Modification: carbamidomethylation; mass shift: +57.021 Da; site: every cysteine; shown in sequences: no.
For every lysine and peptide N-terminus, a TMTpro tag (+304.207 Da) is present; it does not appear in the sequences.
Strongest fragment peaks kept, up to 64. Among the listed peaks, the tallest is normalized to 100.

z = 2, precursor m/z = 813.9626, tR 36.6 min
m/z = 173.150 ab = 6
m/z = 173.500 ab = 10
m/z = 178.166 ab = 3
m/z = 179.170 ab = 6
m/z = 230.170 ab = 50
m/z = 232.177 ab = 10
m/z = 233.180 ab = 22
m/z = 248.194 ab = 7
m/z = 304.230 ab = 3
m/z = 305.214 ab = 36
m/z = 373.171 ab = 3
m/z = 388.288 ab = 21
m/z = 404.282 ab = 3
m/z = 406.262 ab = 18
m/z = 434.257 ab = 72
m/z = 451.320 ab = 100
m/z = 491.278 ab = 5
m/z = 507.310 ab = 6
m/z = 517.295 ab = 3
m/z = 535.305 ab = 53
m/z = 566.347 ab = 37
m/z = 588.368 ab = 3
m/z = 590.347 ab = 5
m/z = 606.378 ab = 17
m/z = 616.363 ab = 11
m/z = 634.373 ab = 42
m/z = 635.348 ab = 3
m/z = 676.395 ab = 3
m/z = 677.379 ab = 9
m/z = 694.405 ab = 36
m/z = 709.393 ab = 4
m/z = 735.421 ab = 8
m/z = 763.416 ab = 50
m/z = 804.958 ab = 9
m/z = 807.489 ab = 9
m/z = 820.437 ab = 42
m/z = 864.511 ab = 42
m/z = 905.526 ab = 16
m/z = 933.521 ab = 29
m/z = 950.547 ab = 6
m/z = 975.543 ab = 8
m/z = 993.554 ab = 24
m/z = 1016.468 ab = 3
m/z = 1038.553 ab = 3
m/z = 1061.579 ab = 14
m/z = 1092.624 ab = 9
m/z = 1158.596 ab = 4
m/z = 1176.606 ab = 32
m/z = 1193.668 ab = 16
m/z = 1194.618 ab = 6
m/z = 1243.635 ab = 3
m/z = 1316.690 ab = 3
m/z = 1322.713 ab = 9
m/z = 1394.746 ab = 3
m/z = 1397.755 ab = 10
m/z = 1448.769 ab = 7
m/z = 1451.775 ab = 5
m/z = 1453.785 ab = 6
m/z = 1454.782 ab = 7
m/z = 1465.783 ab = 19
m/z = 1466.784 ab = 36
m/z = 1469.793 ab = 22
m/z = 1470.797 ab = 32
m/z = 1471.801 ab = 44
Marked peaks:
305.214: cleaved tag
406.262: a1
434.257: b1
451.320: y1
507.310: a2
517.295: b2-H2O
535.305: b2
566.347: y2
606.378: a3
616.363: b3-H2O
634.373: b3
676.395: y3-H2O
677.379: y3-NH3
694.405: y3
735.421: a4
763.416: b4
804.958: p-H2O 2+
807.489: y4
820.437: b5
864.511: y5
905.526: a6
933.521: b6
975.543: y6-H2O
993.554: y6
1061.579: b7
1092.624: y7
1158.596: b8-H2O
1176.606: b8
1193.668: y8
Top hit: ETVEGLQDK - confident, 99%
Mods: only the fixed ones
Formula: C58[13C]14H121N13[15N]4O24
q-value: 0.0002
Protein: CAP-Gly domain-containing linker protein 2 (Clip2, O55156)
Position in protein: 823-831
Taxon: Rattus norvegicus
Measured neutral mass: 1625.911 Da
Order taken from the database: none

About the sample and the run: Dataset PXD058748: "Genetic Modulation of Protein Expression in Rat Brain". Biological source: Rattus norvegicus. Digestion protease: trypsin. MS instrument: Orbitrap Fusion | fragmentation: HCD.